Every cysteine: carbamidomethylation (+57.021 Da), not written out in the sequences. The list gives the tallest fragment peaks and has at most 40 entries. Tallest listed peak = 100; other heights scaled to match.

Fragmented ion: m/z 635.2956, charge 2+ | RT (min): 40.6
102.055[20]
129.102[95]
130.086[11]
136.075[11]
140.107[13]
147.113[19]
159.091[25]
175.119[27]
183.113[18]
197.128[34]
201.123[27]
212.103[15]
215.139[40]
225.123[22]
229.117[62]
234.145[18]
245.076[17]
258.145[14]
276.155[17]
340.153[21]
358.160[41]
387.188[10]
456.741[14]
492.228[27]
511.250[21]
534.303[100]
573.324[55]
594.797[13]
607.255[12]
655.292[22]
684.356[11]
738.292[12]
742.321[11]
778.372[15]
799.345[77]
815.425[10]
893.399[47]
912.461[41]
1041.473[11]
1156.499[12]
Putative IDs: {"LDEIGSYSEEK": "99%"}
Formula: C54H84N12O23
Matched intensity: 47%
Bond coverage: 9 of 10
Observed mass: 1268.577 Da
Stretches of unproven order: S8-E9
Matched peaks:
102.055[20] Imm-E
129.102[95] y1-18
130.086[11] y1-17
136.075[11] Imm-Y
140.107[13] ?
147.113[19] y1
159.091[25] ?
175.119[27] ?
183.113[18] ?
197.128[34] ?
201.123[27] a2
212.103[15] ?
215.139[40] ?
225.123[22] ?
229.117[62] b2
234.145[18] ?
245.076[17] ?
258.145[14] y2-18
276.155[17] y2
340.153[21] b3-18
358.160[41] b3
387.188[10] y3-18
456.741[14] ?
492.228[27] y4
511.250[21] ?
534.303[100] ?
573.324[55] ?
594.797[13] ?
607.255[12] ?
655.292[22] y5
684.356[11] ?
738.292[12] ?
742.321[11] y6
778.372[15] ?
799.345[77] y7
815.425[10] ?
893.399[47] ?
912.461[41] ?
1041.473[11] y9
1156.499[12] y10

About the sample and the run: The sample was obtained from Homo sapiens. Sample details: strain: VCaP; material: prostate cancer cell line. The digestion used trypsin. Spectra were recorded on Q Exactive Plus using HCD fragmentation.